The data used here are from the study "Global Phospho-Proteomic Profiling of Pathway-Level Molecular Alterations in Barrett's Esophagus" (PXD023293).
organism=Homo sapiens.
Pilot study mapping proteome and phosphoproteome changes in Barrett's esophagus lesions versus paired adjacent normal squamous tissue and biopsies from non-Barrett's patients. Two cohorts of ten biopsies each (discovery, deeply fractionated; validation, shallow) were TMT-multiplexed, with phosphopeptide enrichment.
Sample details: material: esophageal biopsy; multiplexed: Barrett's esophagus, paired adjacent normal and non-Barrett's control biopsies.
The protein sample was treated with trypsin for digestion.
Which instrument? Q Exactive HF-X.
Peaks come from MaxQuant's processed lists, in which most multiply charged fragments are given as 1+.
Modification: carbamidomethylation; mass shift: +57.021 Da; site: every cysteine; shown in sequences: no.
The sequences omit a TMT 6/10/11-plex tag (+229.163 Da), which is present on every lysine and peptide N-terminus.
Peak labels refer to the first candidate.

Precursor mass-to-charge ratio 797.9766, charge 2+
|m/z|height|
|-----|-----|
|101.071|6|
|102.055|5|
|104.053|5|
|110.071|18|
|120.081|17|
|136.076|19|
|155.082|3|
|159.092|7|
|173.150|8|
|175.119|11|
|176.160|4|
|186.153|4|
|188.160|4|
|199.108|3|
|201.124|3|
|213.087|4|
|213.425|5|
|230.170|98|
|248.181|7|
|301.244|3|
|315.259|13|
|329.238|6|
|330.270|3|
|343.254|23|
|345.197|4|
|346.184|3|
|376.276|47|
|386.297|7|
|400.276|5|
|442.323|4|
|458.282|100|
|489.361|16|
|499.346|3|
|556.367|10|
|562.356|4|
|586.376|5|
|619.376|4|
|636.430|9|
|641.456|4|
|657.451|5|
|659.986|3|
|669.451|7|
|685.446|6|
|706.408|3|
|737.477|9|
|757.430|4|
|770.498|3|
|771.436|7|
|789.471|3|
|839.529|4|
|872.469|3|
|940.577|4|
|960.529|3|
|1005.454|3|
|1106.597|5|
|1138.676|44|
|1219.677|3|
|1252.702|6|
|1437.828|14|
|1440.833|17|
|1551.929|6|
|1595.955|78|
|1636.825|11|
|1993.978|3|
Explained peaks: 376.28 (y1) | 489.36 (y2) | 636.43 (y3) | 737.48 (y4) | 1252.70 (y9) | 343.25 (b1) | 458.28 (b2) | 757.43 (b5) | 1106.60 (b8) | 1219.68 (b9) | 315.26 (a1) | 789.47 (precursor-NH3++) | 120.08 (imm. F) | 230.17 (intact tag)
What it could be: {"LDPTTTTFLK": "high"}
PTMs: only the fixed ones | Calculated mass: 1593.9384 Da | Intensity explained: 47% | Bond coverage: 7 of 9 | Species: Homo sapiens | Neutral mass: 1593.939 Da | Residues whose order the peaks leave open: P3-T5